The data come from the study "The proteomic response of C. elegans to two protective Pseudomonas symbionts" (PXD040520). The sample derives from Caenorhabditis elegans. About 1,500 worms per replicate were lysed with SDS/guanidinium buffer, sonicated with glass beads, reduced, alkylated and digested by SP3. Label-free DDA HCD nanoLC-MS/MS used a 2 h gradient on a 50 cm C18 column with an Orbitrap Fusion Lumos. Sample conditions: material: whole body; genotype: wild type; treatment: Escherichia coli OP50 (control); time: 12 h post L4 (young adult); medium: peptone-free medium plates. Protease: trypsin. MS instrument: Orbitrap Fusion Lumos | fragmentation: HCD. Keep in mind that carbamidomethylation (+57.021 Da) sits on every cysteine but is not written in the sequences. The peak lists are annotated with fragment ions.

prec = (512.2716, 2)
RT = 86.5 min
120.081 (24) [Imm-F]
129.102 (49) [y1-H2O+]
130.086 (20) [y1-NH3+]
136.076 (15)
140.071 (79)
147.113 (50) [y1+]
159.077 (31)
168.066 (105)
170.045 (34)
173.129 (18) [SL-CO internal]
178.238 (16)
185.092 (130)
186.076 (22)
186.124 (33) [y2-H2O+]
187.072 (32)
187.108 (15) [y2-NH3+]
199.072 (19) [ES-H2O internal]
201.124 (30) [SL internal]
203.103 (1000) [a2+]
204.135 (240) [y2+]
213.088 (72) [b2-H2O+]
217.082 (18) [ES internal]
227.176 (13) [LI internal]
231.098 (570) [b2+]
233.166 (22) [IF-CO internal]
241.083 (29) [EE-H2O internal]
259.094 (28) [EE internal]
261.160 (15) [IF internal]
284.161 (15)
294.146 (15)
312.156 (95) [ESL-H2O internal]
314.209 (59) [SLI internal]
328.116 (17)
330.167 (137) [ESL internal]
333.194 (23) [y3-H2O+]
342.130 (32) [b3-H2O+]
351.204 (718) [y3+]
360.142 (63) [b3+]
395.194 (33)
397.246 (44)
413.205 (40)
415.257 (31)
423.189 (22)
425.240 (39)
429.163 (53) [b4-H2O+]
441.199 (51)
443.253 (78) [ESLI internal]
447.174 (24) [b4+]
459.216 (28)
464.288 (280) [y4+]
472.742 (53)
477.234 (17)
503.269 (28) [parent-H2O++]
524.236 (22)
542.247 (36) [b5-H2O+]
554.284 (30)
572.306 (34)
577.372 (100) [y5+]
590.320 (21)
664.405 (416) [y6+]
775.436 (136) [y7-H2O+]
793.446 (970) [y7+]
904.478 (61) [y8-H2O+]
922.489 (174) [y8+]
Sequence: TEESLIFGK
ID confidence: near certain, 99%
PTMs: none | Chemical formula: C46H74N10O16 | Precursor mass error: +0.2 ppm | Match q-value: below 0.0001 | From protein: Profilin-1 (pfn-1, Q9XW16) | Protein positions: 78-86 | Protein's organism: Caenorhabditis elegans